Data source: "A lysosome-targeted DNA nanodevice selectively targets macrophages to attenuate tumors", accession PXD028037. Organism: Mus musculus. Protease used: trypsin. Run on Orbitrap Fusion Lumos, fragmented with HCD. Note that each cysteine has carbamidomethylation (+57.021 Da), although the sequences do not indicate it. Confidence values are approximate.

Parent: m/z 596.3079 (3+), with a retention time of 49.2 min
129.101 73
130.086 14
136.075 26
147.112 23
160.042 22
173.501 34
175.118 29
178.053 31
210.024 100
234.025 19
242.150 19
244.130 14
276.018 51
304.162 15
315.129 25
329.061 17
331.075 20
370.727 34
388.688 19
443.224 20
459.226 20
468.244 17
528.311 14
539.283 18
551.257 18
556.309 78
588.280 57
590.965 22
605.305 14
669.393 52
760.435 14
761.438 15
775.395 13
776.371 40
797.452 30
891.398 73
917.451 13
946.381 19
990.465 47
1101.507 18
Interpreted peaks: 129.101 y1-18; 130.086 y1-17; 136.075 immonium Y; 147.112 y1; 242.150 internal-LQ; 244.130 b2; 315.129 internal-DQA; 388.688 y7^2; 443.224 b4; 468.244 y4; 528.311 a5; 539.283 b5-17; 551.257 y10-17^2; 556.309 b5; 588.280 y5-17; 605.305 y5; 669.393 b6; 776.371 y7; 797.452 b7; 891.398 y8; 990.465 y9; 1101.507 y10-17
Interpretation: KDQAILQVDGNHGTYK [99%]
Mods: none; Calculated mass: 1785.9010 Da; Error: +0.5 ppm; Bonds covered: 10 of 15; Protein match: PHD finger protein 11 (Phf11, A6H5X4)